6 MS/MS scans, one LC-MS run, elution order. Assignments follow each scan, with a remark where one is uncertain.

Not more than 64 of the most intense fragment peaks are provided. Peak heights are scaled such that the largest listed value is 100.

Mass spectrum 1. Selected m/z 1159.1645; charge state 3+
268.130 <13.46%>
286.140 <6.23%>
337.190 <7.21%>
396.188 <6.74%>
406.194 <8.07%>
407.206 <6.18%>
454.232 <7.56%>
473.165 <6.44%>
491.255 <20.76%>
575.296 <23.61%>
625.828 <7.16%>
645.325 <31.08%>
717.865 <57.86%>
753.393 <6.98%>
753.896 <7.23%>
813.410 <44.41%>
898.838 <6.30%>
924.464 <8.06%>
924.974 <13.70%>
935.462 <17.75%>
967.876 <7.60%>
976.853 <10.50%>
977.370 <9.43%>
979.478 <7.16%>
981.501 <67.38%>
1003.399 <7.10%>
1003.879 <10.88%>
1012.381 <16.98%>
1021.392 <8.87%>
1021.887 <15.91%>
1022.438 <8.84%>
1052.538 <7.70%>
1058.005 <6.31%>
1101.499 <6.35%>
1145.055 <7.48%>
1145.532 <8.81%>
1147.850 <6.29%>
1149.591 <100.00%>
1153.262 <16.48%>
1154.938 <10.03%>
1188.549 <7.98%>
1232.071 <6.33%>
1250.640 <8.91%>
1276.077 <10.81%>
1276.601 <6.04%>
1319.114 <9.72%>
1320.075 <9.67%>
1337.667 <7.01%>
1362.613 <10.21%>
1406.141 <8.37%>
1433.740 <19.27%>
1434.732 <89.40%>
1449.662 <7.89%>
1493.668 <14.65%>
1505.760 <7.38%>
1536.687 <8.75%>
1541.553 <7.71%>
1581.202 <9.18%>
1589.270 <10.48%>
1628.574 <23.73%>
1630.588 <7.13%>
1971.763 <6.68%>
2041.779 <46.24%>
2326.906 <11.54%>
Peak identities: none made
Top hit: no peptide assigned

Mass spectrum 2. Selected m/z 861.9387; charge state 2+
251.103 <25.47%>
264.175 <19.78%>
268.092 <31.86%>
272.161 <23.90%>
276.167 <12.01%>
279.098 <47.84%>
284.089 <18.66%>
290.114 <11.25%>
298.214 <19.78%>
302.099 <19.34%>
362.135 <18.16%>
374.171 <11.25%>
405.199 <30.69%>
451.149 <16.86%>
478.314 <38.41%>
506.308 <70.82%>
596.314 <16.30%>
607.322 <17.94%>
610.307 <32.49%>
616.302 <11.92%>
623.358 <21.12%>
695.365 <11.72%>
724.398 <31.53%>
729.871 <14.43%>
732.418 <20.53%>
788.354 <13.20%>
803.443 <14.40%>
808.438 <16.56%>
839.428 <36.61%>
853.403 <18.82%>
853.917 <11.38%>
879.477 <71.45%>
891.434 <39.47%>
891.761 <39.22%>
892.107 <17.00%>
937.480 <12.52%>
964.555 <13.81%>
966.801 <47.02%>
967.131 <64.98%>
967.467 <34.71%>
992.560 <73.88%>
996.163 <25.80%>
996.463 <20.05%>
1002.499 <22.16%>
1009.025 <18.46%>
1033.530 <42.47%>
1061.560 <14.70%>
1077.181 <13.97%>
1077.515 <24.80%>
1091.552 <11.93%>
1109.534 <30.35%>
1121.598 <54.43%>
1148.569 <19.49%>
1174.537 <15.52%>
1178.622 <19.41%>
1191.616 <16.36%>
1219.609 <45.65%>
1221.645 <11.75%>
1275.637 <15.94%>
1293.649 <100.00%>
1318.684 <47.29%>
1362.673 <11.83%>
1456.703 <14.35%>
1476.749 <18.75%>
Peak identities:
| m/z | ion |
|---|---|
| 405.199 | y4+ |
| 607.322 | b5+ |
| 803.443 | b7+ |
| 1033.530 | b9+ |
| 1219.609 | b10+ |
| 610.307 | b10++ |
| 1318.684 | b11+ |
| 1476.749 | b13+ |
| 729.871 | b13-H2O++ |
| 1191.616 | a10+ |
Top hit: LQVEHPVTEWVTGLD
Est. probability: 0.85
Close rivals: something unlisted, probability 0.15
Backbone bonds with an ion: 6 of 14; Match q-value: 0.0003; Protein match: Propionyl-CoA carboxylase, alpha subunit (pccA, Q1DDA2)

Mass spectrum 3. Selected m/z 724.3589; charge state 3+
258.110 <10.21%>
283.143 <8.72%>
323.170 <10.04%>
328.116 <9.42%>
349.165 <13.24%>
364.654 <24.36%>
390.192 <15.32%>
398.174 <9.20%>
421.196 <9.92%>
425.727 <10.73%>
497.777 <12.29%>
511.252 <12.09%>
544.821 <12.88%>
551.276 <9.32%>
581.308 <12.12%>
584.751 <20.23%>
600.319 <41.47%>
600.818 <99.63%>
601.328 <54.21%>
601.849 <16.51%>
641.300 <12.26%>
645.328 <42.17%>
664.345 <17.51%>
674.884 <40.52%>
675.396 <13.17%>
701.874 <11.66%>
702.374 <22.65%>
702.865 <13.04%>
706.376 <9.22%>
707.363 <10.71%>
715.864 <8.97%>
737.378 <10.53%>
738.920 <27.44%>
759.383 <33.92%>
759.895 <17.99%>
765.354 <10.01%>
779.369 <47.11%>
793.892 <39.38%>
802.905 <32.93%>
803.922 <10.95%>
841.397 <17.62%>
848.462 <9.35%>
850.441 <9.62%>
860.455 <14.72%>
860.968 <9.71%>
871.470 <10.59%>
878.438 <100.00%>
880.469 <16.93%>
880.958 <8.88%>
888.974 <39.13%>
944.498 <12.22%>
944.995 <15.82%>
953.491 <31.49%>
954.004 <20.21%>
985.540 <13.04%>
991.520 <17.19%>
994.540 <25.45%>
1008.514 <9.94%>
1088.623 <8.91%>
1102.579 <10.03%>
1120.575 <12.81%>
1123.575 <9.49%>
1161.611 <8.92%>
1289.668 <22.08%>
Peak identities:
| m/z | ion |
|---|---|
| 944.995 | y18++ |
| 283.143 | b3+ |
| 398.174 | b4+ |
| 511.252 | b5+ |
| 1161.611 | b11+ |
| 581.308 | b11++ |
| 1289.668 | b12+ |
| 645.328 | b12++ |
| 701.874 | b13++ |
| 759.383 | b14++ |
| 802.905 | b15++ |
| 878.438 | y17-H2O++ |
| 706.376 | b7-NH3+ |
| 793.892 | b15-H2O++ |
| 953.491 | b18-H2O++ |
Top hit: NPADLVIDHSVQIDSFATSAA
Est. probability: 0.75
Close rivals: something unlisted, probability 0.25

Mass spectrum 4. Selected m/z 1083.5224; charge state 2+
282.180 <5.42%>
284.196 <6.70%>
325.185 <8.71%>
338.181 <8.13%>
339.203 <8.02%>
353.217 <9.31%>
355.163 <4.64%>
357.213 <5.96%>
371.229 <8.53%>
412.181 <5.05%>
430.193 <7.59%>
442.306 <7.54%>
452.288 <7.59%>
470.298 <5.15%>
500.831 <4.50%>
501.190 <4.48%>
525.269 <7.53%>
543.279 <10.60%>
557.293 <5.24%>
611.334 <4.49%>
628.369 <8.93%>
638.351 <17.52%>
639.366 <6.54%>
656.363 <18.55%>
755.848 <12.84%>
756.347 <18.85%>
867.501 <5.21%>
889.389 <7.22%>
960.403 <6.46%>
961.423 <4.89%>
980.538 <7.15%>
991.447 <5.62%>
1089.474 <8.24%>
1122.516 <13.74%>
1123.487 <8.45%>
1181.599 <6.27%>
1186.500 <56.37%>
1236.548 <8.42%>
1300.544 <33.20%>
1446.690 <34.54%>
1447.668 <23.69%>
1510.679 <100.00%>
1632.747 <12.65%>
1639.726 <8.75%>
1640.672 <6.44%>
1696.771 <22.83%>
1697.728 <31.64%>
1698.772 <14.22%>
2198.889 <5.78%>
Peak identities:
| m/z | ion |
|---|---|
| 338.181 | y2+ |
| 960.403 | y6+ |
| 1186.500 | y8+ |
| 1300.544 | y9+ |
| 1510.679 | y11+ |
| 755.848 | y11++ |
| 1639.726 | y12+ |
| 284.196 | b3+ |
| 371.229 | b4+ |
| 470.298 | b5+ |
| 656.363 | b7+ |
| 980.538 | b10+ |
| 1236.548 | y9-CH4SO+ |
| 1446.690 | y11-CH4SO+ |
| 1632.747 | y13-CH4SO+ |
| 961.423 | y16-H2O++ |
| 353.217 | b4-H2O+ |
| 452.288 | b5-H2O+ |
| 638.351 | b7-H2O+ |
| 442.306 | a5+ |
| 628.369 | a7+ |
| 325.185 | int PIN |
| 357.213 | int LGSV |
| 412.181 | int NPEA |
| 756.347 | y11++ M+1 |
Top hit: LLGSVGEPINPEAW[+31.9898]M[+15.9949]WYR
Est. probability: 0.40
Close rivals: LLGSVGEPINPEAWM[+15.9949]W[+31.9898]YR, probability 0.40; LLGSVGEPINPEAW[+31.9898]MW[+15.9949]YR, probability 0.05
The peaks do not settle the modification site.
Protein match: Acetyl-coenzyme A synthetase (acsA, Q1D984)

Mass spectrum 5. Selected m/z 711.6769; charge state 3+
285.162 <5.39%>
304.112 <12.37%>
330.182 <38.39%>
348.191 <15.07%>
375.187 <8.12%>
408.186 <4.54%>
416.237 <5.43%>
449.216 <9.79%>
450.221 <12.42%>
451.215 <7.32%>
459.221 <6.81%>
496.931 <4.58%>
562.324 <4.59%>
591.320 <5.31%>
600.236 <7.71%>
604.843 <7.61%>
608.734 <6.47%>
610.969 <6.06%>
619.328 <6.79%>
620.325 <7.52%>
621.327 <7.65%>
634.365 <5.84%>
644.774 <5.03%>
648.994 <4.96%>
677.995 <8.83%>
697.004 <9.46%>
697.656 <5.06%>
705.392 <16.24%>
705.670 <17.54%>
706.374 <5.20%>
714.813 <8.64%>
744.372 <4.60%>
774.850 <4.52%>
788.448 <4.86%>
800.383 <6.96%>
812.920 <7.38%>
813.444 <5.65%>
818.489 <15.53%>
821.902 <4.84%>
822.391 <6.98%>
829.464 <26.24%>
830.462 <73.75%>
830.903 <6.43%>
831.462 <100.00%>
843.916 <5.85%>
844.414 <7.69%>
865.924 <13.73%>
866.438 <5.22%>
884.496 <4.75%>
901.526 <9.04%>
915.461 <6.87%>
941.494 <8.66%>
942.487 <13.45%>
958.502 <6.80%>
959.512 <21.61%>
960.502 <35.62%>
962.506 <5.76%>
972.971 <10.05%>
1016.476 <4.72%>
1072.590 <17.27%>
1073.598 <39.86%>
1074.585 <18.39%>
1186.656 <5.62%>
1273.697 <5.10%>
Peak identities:
| m/z | ion |
|---|---|
| 634.365 | y5+ |
| 705.392 | y6+ |
| 818.489 | y7+ |
| 865.924 | y17++ |
| 915.461 | y18++ |
| 972.971 | y19++ |
| 1016.476 | y20++ |
| 677.995 | y20+++ |
| 304.112 | b3+ |
| 821.902 | y16-NH3++ |
| 705.670 | parent-H2O+++ |
Top hit: TSDVAGDGTTTATVLAQAIFR with a calcium ion in place of two protons (+37.947 Da) (unlocalised)
Est. probability: 0.40
Close rivals: something unlisted, probability 0.60

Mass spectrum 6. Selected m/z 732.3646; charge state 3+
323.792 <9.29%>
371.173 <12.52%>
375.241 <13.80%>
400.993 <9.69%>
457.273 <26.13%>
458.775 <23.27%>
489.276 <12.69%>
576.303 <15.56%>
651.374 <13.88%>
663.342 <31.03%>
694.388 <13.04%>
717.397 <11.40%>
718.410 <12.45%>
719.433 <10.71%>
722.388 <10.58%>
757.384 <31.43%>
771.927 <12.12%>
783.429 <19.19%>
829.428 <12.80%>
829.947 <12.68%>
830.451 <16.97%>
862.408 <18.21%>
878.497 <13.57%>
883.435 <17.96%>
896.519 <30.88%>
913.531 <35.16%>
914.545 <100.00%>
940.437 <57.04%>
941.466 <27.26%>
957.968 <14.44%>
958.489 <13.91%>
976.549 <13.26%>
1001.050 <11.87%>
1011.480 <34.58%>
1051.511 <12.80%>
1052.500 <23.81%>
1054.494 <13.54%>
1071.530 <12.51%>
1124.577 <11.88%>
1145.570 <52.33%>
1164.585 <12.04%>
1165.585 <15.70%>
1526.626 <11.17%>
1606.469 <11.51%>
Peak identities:
| m/z | ion |
|---|---|
| 375.241 | y3+ |
| 489.276 | y5+ |
| 576.303 | y6+ |
| 663.342 | y7+ |
| 883.435 | y9+ |
| 940.437 | y10+ |
| 1011.480 | y11+ |
| 1124.577 | y12+ |
| 1071.530 | b11+ |
Top hit: GDDAWTGVLGVIAGGYSSGGSIR
Est. probability: 0.90
Backbone bonds with an ion: 8 of 22; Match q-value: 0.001; Protein match: Polyketide synthase type I (MXAN_4300, Q1D4E8)

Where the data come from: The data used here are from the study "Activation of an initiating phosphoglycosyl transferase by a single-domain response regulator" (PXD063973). organism=Myxococcus xanthus DK 1622. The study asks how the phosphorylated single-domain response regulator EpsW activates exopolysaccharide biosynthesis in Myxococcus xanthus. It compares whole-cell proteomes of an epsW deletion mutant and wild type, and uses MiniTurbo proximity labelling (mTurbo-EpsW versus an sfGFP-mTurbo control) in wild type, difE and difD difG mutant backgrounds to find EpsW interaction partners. Cells grown exponentially in 1% CTT broth; whole-cell SLS lysis, trypsin digest and DIA, or biotin labelling, streptavidin pull-down and on-bead digest with DDA; nanoLC C18, Orbitrap Exploris 480, HCD. Sample conditions: strain: DK1622 background; material: cells. The proteins underwent trypsin digestion. Spectra were acquired by HCD fragmentation; the instrument was Orbitrap Exploris 480.